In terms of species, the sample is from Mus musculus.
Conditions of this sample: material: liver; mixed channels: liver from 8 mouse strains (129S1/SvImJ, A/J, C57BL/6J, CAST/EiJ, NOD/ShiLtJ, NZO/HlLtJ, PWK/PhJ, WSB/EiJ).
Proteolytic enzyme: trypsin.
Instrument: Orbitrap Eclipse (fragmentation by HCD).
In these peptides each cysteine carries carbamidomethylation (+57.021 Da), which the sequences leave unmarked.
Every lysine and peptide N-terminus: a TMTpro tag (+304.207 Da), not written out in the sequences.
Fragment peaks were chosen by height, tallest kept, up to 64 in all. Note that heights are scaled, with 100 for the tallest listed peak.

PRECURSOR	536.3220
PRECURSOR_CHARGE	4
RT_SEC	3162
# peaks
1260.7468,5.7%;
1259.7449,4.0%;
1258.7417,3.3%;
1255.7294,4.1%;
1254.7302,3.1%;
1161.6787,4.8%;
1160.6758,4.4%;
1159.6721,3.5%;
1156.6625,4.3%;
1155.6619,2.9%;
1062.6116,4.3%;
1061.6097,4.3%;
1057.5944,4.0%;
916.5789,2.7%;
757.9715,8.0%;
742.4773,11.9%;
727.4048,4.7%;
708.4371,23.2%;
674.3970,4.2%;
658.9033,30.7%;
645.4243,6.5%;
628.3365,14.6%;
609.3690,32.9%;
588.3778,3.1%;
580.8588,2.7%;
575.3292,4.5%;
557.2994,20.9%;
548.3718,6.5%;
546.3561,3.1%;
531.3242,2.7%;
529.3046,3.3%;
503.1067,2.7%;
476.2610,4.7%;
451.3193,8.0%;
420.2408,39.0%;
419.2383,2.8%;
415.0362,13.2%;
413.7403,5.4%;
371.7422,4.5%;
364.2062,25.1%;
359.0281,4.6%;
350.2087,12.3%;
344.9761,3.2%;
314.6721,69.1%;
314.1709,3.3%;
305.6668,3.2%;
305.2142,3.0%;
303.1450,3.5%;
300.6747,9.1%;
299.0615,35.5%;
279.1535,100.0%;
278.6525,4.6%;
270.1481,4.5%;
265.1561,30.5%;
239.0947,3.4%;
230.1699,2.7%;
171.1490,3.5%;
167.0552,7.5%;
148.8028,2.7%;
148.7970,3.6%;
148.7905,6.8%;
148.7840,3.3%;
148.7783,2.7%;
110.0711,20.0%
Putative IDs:
* DHAVVVGVYRPPPK (confident)
Monoisotopic mass: 2141.2606 Da | Matched intensity: 67% | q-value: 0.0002
Marked peaks: y1 = 451.3193; y2 = 548.3718; y3 = 645.4243; y4 = 742.4773; y4²⁺ = 371.7422; y6²⁺ = 531.3242; y7²⁺ = 580.8588; y8²⁺ = 609.3690; y9²⁺ = 658.9033; y10²⁺ = 708.4371; y11²⁺ = 757.9715; b1 = 420.2408; b2 = 557.2994; b2²⁺ = 279.1535; b3 = 628.3365; b3²⁺ = 314.6721; b4 = 727.4048; b4²⁺ = 364.2062; b5²⁺ = 413.7403; b2-H2O²⁺ = 270.1481; b3-H2O²⁺ = 305.6668; a2 = 529.3046; internal VYR = 419.2383; internal GVYR = 476.2610; immonium H = 110.0711; whole tag = 305.2142